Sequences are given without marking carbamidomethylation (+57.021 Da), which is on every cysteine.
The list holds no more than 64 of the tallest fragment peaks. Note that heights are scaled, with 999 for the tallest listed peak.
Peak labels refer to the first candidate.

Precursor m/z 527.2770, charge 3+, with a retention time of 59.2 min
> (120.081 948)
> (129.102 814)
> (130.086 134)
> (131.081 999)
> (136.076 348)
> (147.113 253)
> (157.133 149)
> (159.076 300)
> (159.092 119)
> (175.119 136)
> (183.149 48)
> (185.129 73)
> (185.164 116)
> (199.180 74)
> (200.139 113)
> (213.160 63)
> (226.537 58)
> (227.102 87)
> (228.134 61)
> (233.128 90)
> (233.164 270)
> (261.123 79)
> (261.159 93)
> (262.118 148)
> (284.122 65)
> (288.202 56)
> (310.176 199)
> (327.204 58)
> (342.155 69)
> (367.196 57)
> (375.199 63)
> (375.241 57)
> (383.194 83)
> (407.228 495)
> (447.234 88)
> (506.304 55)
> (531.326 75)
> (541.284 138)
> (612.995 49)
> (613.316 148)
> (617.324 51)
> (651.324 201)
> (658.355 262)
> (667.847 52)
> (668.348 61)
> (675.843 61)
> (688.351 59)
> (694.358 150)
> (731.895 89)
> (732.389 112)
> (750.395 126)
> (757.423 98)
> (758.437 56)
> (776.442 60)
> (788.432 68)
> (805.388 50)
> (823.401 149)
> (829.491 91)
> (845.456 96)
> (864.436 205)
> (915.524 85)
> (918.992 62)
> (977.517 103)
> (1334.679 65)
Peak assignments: 147.113 -> y1, 310.176 -> y2, 407.228 -> y3, 694.358 -> y6, 823.401 -> y7, 375.241 -> b3, 658.355 -> b6, 757.423 -> b7, 129.102 -> y1-H2O, 130.086 -> y1-NH3, 805.388 -> y7-H2O, 228.134 -> b4-NH3(2+), 284.122 -> internal PEG, 383.194 -> internal VPEG, 120.081 -> immonium F, 136.076 -> immonium Y
Peptide candidates:
  KFVPEGVEGMVPYK	0.99
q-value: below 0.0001 | Measured neutral mass: 1578.809 Da | Cleavage: one end was not made by the enzyme

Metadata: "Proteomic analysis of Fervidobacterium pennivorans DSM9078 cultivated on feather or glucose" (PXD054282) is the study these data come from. The analysed material came from Fervidobacterium pennivorans DSM 9078. The sample: strain: DSM 9078; genome: CP003260. The proteins were cleaved with trypsin. The peptides were measured on Orbitrap Exploris 480.